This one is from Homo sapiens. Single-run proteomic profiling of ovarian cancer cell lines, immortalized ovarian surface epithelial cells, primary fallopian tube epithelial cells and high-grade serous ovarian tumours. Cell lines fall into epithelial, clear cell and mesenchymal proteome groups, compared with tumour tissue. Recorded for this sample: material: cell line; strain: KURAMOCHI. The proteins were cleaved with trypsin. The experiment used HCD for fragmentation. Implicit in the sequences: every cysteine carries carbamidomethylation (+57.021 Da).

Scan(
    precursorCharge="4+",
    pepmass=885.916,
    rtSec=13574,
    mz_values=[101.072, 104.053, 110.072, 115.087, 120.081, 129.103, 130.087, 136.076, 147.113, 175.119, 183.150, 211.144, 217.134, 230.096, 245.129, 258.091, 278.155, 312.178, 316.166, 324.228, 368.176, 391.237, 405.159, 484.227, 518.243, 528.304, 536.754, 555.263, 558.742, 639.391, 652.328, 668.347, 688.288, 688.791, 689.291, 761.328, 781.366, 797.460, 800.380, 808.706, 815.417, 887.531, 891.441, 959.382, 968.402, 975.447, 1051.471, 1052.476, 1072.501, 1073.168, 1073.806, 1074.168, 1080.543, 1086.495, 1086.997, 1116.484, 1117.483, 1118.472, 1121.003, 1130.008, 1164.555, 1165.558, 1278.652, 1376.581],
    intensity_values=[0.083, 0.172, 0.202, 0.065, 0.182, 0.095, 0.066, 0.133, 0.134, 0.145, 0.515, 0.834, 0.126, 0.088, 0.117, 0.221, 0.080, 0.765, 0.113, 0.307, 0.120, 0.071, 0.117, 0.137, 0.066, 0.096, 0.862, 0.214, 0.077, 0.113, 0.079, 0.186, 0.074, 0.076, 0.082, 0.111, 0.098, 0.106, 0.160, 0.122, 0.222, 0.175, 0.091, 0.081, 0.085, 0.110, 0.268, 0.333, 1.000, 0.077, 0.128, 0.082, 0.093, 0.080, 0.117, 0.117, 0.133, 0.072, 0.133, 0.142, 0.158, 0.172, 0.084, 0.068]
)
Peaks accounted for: 1072.501 -> y9+; 536.754 -> y9++; 211.144 -> b2+; 312.178 -> y2+; 183.150 -> a2+; 324.228 -> b3+; 815.417 -> y7+; 258.091 -> internal-PC; 555.263 -> y5+; 110.072 -> imm H; 668.347 -> y6+; 120.081 -> imm F; 104.053 -> imm M; 175.119 -> y1+; 1130.008 -> b20++; 484.227 -> y4+; 1121.003 -> b20-H2O++; 217.134 -> internal-PF-CO; 405.159 -> internal-PCF; 245.129 -> internal-PF; 1086.997 -> b19++ isotope; 639.391 -> b6+; 316.166 -> internal-PFA; 975.447 -> y8+; 797.460 -> b8+; 230.096 -> internal-PC-CO; 1086.495 -> b19++; 518.243 -> internal-IPCF
Top hit: PLLPFATGPPTECM(ox)RDENESPIPCFLAGDHR - probable
PTMs: oxidation on M14; Backbone bonds with an ion: 14 of 30; Observed mass: 3539.635 Da; Residues whose order the peaks leave open: P1-L2, P4-A6, T7-G8, P9-E19, P21-I22, G28-D29